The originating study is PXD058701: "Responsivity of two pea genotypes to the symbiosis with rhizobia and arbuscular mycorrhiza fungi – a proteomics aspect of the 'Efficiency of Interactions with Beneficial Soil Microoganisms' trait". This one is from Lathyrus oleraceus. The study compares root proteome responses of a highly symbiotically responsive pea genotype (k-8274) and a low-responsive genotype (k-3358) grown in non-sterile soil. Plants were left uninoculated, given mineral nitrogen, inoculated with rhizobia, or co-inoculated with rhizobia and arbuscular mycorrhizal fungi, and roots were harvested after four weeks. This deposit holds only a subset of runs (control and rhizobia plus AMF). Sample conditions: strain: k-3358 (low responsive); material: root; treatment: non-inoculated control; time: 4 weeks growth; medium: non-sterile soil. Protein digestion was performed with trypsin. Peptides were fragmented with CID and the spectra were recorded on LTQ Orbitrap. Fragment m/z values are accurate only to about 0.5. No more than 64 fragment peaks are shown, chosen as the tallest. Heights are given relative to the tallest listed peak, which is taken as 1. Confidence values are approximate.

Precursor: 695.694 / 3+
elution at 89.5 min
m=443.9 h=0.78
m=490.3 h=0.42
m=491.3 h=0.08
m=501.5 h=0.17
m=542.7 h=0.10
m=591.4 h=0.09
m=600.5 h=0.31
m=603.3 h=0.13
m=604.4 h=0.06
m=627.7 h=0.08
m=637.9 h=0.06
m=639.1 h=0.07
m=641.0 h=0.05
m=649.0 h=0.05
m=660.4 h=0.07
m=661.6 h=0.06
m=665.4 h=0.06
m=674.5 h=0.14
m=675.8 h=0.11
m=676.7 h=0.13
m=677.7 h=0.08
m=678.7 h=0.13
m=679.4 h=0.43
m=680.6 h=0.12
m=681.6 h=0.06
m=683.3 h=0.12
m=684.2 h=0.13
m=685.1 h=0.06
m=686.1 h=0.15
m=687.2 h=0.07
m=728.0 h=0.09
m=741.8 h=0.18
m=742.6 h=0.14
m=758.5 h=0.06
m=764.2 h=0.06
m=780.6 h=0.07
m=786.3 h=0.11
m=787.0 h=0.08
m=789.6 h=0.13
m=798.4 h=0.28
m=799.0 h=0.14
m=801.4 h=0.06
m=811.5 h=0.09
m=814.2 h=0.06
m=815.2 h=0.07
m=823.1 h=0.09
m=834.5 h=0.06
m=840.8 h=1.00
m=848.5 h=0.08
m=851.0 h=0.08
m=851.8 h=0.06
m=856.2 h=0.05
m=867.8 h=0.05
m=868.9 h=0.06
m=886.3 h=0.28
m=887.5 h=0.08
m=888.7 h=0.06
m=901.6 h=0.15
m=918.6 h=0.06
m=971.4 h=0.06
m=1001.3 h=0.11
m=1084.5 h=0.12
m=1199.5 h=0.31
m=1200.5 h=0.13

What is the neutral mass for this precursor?
2084.060 Da, found by subtracting 1.00728 from the m/z and multiplying the difference by 3.

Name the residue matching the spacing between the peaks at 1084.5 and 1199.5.
Observed 115.0, residue mass 115.0, matched to aspartate (D).

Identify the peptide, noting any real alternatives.
GLITEGREDIDPDALPFAR
Est. probability: 0.99
Alternatives: none

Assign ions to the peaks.
443.9 y8^2; 490.3 y4; 1199.5 b11; 600.5 b11^2; 886.3 y8; 798.4 b15^2; 741.8 b14^2; 501.5 y9^2; 901.6 y16^2; 674.5 y6; 789.6 b15-H2O^2 or y7; 603.3 y5; 1200.5 b11 M+1; 1084.5 b10; 786.3 y14^2; 1001.3 y9; 542.7 b10^2; 591.4 b11-H2O^2; 491.3 y4 M+1; 851.0 y15^2; 887.5 y8 M+1; 971.4 b9; 604.4 y5 M+1; 649.0 b12^2

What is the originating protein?
Malic enzyme (KIW84_046242, A0A9D4XKS9, Pisum sativum), residues 387 to 405.

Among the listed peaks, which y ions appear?
y4, y5, y6, y8, y9, y14, y15 and y16.

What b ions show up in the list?
b9, b10, b11, b12, b14 and b15.